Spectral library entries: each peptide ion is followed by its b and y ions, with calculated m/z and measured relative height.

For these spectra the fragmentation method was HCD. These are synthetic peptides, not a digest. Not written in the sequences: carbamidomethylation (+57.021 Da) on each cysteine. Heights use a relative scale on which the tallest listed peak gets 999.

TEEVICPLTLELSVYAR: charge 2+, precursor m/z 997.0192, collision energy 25
175.1190 / 20 "y1"
231.0975 / 210 "b2"
246.1561 / 40 "y2"
360.1401 / 519 "b3"
409.2194 / 120 "y3"
459.2086 / 699 "b4"
508.2878 / 40 "y4"
572.2926 / 290 "b5"
595.3198 / 110 "y5"
631.3611 / 60 "y11²⁺"
708.4039 / 80 "y6"
711.3765 / 190 "y12²⁺"
732.3232 / 170 "b6"
767.9185 / 20 "y13²⁺"
829.3760 / 10 "b7"
837.4465 / 130 "y7"
881.9741 / 20 "y15²⁺"
942.4601 / 20 "b8"
950.5306 / 130 "y8"
1043.5078 / 30 "b9"
1051.5782 / 140 "y9"
1156.5918 / 10 "b10"
1164.6624 / 40 "y10"
1261.7151 / 999 "y11"
1285.6344 / 10 "b11"
1421.7457 / 769 "y12"
1534.8298 / 290 "y13"
1633.8982 / 40 "y14"

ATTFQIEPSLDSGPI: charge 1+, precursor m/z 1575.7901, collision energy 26
229.1547 / 30 "y2"
549.2667 / 40 "b5"
601.3192 / 30 "y6"
662.3508 / 80 "b6"
785.4039 / 999 "y8"
791.3934 / 140 "b7"
914.4465 / 220 "y9"
975.4782 / 20 "b9"
1027.5306 / 60 "y10"
1088.5623 / 90 "b10"
1155.5892 / 40 "y11"
1203.5892 / 50 "b11"
1290.6212 / 60 "b12"
1302.6576 / 30 "y12"
1347.6427 / 50 "b13"

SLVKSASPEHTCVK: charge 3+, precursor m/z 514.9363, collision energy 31
147.1128 / 240 "y1"
201.1234 / 869 "b2"
246.1812 / 80 "y2"
300.1918 / 140 "b3"
322.6629 / 370 "y5²⁺"
406.2119 / 140 "y3"
435.7105 / 609 "y7²⁺"
479.2266 / 280 "y8²⁺"
507.2596 / 440 "y4"
518.7747 / 110 "b10²⁺"
558.2611 / 689 "y10²⁺"
569.2986 / 40 "b11²⁺"
586.3559 / 90 "b6"
622.3086 / 999 "y11²⁺"
644.3185 / 509 "y5"
671.8428 / 579 "y12²⁺"
673.3879 / 250 "b7"
698.8481 / 50 "b13²⁺"
773.3610 / 150 "y6"
870.4138 / 420 "y7"
899.4833 / 130 "b9"
957.4459 / 130 "y8"
1028.4829 / 100 "y9"
1115.5150 / 260 "y10"

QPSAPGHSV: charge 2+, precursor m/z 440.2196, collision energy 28
118.0863 / 10 "y1"
205.1183 / 100 "y2"
248.6293 / 160 "y5²⁺"
284.1479 / 20 "y6²⁺"
338.1641 / 20 "b7²⁺"
342.1772 / 110 "y3"
376.1903 / 40 "y8²⁺"
381.6801 / 110 "b8²⁺"
399.1987 / 70 "y4"
496.2514 / 999 "y5"
567.2885 / 70 "y6"
654.3206 / 150 "y7"